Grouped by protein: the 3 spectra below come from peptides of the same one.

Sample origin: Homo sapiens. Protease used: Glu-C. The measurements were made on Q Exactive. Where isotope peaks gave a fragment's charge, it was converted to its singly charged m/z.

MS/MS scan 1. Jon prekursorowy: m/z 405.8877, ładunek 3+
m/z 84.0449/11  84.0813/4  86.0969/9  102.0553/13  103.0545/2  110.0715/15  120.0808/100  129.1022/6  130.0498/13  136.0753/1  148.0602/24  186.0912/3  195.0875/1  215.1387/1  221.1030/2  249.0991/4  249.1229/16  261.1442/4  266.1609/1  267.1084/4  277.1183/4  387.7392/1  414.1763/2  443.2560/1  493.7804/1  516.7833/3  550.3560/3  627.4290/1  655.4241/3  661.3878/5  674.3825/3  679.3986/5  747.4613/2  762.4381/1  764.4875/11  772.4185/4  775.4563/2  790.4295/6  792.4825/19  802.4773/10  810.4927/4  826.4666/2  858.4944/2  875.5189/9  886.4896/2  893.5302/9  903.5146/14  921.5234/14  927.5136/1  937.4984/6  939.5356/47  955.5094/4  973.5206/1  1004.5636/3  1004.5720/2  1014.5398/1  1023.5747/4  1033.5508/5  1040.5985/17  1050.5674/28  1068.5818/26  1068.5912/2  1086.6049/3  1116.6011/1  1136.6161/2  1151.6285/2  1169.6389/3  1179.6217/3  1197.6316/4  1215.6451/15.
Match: FEHKRKELE [99%]
Peak labels: {"y1+": 148.06, "y2+": 261.14, "y5+": 674.38, "y6+": 802.48, "y7+": 939.54, "y8+": 1068.58, "b2+": 277.12, "b3+": 414.18, "b6+": 826.47, "b7+": 955.51, "b8+": 1068.59, "y1-H2O+": 130.05, "y7-H2O+": 921.52, "b7-H2O+": 937.50, "a2+": 249.12, "a7+": 927.51, "a8+": 1040.60, "precursor+": 1215.65, "internal-EH-H2O": 249.10, "internal-HK": 266.16, "internal-EH": 267.11, "internal-HKRK": 550.36, "imm E-H2O": 84.04, "imm K-NH3": 84.08, "imm L/I": 86.10, "imm E": 102.06, "imm H": 110.07, "imm F": 120.08}

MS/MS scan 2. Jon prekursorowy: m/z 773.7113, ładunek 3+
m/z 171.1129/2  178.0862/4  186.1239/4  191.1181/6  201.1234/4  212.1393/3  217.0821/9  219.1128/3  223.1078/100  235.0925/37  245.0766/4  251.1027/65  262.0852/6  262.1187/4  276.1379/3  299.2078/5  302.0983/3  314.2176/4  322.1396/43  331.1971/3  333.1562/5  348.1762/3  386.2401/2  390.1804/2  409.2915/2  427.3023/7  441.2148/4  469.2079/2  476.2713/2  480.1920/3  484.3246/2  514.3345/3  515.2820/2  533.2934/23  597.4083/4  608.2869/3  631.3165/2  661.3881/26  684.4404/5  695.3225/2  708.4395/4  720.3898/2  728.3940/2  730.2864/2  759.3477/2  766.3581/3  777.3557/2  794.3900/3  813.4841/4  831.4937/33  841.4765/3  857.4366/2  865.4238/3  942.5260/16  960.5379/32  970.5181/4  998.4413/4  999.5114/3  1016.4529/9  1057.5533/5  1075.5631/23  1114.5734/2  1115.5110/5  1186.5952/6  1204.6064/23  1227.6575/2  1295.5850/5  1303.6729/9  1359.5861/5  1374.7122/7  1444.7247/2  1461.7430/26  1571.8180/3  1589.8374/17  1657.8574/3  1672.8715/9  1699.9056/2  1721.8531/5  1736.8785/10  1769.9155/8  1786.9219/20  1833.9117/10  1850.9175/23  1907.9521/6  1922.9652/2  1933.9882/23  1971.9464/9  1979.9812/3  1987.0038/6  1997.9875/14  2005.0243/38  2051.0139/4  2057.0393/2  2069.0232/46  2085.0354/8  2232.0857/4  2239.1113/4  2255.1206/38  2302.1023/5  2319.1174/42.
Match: SYAFNM[+15.9949]KSAVEDEGLKGKISE [99%]
Peak labels: {"y2+": 235.09, "y3+": 348.18, "y4+": 476.27, "y5+": 533.29, "y6+": 661.39, "y6++": 331.20, "y8+": 831.49, "y9+": 960.54, "y10+": 1075.56, "y11+": 1204.61, "y12+": 1303.67, "y13+": 1374.71, "y14+": 1461.74, "y15+": 1589.84, "y16+": 1736.88, "y17+": 1850.92, "y18+": 1997.99, "y19+": 2069.02, "y20+": 2232.09, "b2+": 251.10, "b3+": 322.14, "b4+": 469.21, "b6+": 730.29, "b9+": 1016.45, "b10+": 1115.51, "b12+": 1359.59, "b18+": 1971.95, "b19+": 2085.04, "y2-H2O+": 217.08, "y5-H2O+": 515.28, "y8-H2O+": 813.48, "y9-H2O+": 942.53, "y10-H2O+": 1057.55, "y11-H2O+": 1186.60, "y14-NH3+": 1444.72, "y15-H2O+": 1571.82, "y16-CH4SO+": 1672.87, "y17-CH4SO+": 1786.92, "y18-CH4SO+": 1933.99, "y18-H2O+": 1979.98, "y19-CH4SO+": 2005.02, "y19-H2O+": 2051.01, "b9-H2O+": 998.44, "b12-CH4SO+": 1295.59, "b18-CH4SO+": 1907.95, "a2+": 223.11, "a4+": 441.21, "a19+": 2057.04, "precursor+": 2319.12, "internal-AV": 171.11, "internal-KG": 186.12, "internal-AF-CO": 191.12, "internal-IS": 201.12, "internal-AF": 219.11, "internal-ED": 245.08, "internal-NM[+15.9949]": 262.09, "internal-FN": 262.12, "internal-M[+15.9949]K": 276.14, "internal-GLK": 299.21, "internal-DEG": 302.10, "internal-KGK": 314.22, "internal-AFN": 333.16, "internal-KSAV": 386.24, "internal-NM[+15.9949]K": 390.18, "internal-LKGK": 427.30, "internal-AFNM[+15.9949]": 480.19}

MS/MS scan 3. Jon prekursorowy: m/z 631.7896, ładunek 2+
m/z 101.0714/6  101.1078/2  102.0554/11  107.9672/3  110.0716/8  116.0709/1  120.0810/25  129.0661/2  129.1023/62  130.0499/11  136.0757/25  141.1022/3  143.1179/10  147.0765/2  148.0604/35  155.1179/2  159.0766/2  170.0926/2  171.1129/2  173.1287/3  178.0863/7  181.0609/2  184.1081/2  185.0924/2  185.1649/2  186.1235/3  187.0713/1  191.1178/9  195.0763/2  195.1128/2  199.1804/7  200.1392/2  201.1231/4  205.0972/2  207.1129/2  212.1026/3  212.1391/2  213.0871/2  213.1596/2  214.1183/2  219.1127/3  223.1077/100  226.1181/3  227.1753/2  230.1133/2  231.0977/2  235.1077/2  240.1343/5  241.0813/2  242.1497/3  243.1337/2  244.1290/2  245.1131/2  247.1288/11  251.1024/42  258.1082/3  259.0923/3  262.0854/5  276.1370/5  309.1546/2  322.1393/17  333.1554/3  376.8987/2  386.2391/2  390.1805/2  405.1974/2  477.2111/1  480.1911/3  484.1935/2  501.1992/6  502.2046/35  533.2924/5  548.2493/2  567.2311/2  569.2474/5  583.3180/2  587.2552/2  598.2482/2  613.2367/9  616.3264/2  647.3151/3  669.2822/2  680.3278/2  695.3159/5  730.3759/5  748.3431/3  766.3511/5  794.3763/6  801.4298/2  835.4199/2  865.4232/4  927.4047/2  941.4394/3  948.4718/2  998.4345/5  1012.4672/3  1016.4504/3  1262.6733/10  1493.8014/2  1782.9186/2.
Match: SYAFNM[+15.9949]KSAVE [99%]
Peak labels: {"y1+": 148.06, "y2+": 247.13, "y4+": 405.20, "y5+": 533.29, "y6+": 680.33, "y7+": 794.38, "y8+": 941.44, "y9+": 1012.47, "b2+": 251.10, "b3+": 322.14, "b9+": 1016.45, "y1-H2O+": 130.05, "y6-CH4SO+": 616.33, "y7-CH4SO+": 730.38, "y9-CH4SO+": 948.47, "b8-H2O+": 927.40, "b9-H2O+": 998.43, "a2+": 223.11, "internal-AV-CO": 143.12, "internal-SA": 159.08, "internal-AV": 171.11, "internal-AF-CO": 191.12, "internal-YA-CO": 207.11, "internal-AF": 219.11, "internal-YA": 235.11, "internal-NM[+15.9949]": 262.09, "internal-M[+15.9949]K": 276.14, "internal-AFN": 333.16, "internal-KSAV": 386.24, "internal-NM[+15.9949]K": 390.18, "internal-NM[+15.9949]KS": 477.21, "internal-AFNM[+15.9949]": 480.19, "imm K": 101.11, "imm E": 102.06, "imm F": 120.08, "imm Y": 136.08}

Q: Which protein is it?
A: Heat shock 70 kDa protein 1A (HSPA1A, P0DMV8).

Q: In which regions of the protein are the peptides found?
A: SYAFNMKSAVE (544-554), SYAFNMKSAVEDEGLKGKISE (544-564), FEHKRKELE (592-600).

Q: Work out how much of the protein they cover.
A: Residues covered: 30; residues in the protein: 641; coverage: 5%.